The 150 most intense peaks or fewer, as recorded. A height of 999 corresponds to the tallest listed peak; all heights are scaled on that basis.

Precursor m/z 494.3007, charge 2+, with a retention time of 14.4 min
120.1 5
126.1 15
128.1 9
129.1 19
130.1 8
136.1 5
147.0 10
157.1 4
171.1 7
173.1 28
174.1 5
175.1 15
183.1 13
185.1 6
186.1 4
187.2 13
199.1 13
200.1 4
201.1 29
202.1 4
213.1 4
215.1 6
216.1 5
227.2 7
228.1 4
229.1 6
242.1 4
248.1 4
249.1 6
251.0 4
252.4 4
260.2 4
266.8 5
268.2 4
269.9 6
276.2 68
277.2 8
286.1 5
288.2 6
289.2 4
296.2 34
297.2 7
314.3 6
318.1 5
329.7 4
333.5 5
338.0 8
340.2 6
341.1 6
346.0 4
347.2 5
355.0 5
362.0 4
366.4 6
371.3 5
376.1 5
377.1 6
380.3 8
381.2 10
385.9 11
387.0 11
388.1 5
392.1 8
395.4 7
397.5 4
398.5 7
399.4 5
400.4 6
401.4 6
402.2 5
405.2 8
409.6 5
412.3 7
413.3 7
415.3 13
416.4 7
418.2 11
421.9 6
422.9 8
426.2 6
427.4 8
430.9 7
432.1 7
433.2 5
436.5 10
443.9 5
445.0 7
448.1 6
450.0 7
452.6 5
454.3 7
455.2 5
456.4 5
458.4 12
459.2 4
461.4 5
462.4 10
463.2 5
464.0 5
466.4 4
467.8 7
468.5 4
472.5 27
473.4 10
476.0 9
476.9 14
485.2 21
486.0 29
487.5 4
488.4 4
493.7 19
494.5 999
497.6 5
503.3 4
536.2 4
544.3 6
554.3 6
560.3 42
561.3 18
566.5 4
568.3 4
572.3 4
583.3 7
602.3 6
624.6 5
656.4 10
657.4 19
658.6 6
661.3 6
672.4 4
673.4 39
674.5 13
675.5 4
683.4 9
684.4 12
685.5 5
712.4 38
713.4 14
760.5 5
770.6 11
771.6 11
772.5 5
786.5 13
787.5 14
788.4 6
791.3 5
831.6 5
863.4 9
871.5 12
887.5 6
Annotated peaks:
ion	m/z
y2	276.2
b6	712.4
b3-H2O	296.2
b2	201.1
a2	173.1
p-H2O^2	485.2
y4	561.3
y1	175.1
y6	787.5
b6 isotope	713.4
b2-H2O	183.1
y7-NH3	871.5
y5-H2O	656.4
y3	405.2
b4	427.4
b5	583.3
y6 isotope	788.4
y4-NH3	544.3
b3	314.3
y1-H2O	157.1
Best candidate: VTLLRETR (near certain, 99%)
Precursor mass error: -0.4 ppm; Share of listed intensity explained: 15%; Bond coverage: 6 of 7; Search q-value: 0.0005; Protein: Ribonuclease Y (rny, B8I762); Neutral mass: 986.587 Da; Order not fixed by the main ion series: V1-T2

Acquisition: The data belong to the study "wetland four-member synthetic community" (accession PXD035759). Experimental condition: organism: Ruminiclostridium cellulolyticum + Desulfovibrio vulgaris + Methanospirillum hungatei + Methanosaeta concilii; strain: H10 + Hildenborough + JF-1 + GP6; material: cells (quad-culture cell pellet); medium: modified VM medium with 10 g/L cellulose. Protease for the digest: trypsin. The fragmentation method was HCD, and the measurements were made on LTQ Orbitrap Elite. The fragment scans are low resolution (about ±0.5 m/z).